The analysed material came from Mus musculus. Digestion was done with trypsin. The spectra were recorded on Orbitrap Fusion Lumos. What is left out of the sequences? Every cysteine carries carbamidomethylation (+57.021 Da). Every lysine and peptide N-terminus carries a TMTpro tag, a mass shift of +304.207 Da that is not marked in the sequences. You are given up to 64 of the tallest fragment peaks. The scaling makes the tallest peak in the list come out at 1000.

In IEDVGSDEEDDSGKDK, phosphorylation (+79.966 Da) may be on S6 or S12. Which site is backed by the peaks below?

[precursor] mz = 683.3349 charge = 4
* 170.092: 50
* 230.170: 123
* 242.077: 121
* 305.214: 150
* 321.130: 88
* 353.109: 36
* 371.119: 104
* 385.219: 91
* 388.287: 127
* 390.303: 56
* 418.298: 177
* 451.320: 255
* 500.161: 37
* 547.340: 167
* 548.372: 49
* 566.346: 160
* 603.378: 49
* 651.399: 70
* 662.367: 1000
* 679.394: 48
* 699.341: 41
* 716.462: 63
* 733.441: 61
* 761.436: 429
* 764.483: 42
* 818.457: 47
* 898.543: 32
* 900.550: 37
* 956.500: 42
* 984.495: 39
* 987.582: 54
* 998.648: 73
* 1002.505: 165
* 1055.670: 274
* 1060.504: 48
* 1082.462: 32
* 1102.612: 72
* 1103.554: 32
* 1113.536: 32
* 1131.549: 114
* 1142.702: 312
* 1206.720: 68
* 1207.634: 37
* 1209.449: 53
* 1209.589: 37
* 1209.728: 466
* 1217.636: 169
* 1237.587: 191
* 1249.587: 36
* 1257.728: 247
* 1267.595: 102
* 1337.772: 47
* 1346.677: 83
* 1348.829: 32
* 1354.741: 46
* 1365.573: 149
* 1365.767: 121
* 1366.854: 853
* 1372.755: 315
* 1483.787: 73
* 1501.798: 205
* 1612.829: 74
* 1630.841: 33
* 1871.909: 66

S6 accounts for y(5) at 1142.702, y(6) at 1257.728 and y(7) at 1372.755, which S12 cannot do. The answer is S6, corresponding to IEDVGS[Phospho]DEEDDSGKDK.

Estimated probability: 99%
Marked peaks:
whole tag	305.214
a(1)	390.303
b(1)	418.298
y(1)	451.320
b(2)	547.340
y(2)	566.346
b(3)	662.367
a(4)	733.441
b(4)	761.436
b(5)	818.457
y(3)	998.648
b(7)-98	1002.505
y(4)	1055.670
b(7)-18	1082.462
b(8)-98	1131.549
y(5)	1142.702
y(6)	1257.728
y(7)-18	1354.741
y(7)	1372.755
y(8)-18	1483.787
y(8)	1501.798
y(9)-18	1612.829
y(9)	1630.841
y(12)-98	1871.909